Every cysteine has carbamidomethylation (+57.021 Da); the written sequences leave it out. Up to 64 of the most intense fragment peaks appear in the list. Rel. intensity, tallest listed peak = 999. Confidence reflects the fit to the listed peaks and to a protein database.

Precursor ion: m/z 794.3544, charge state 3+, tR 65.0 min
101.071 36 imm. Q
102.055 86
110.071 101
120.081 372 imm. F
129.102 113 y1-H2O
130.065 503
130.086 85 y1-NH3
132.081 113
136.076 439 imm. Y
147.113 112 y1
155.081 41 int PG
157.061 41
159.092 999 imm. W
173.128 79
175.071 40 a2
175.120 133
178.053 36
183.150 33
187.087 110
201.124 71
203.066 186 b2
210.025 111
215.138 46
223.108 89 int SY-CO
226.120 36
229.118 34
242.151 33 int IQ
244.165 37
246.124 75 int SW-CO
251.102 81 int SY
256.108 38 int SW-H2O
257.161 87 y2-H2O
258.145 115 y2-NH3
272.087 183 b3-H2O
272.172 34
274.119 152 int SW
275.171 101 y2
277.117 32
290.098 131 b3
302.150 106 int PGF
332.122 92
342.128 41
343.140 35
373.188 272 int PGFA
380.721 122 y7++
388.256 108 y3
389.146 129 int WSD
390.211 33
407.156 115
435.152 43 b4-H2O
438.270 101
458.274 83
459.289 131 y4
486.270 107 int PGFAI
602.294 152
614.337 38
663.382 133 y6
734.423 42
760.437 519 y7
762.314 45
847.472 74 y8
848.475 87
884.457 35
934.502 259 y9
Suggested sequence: SDSYFSWSDWWSSPGFAIQK [99%]
Mods: none
Chemical formula: C113H145N25O33
Theoretical neutral mass: 2380.0437 Da
Precursor error: -1.0 ppm
Protein's organism: Homo sapiens

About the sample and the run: The sample originates from Homo sapiens. Sample details: material: ejaculated spermatozoa. Digestion enzyme: trypsin. Fragmentation type: HCD.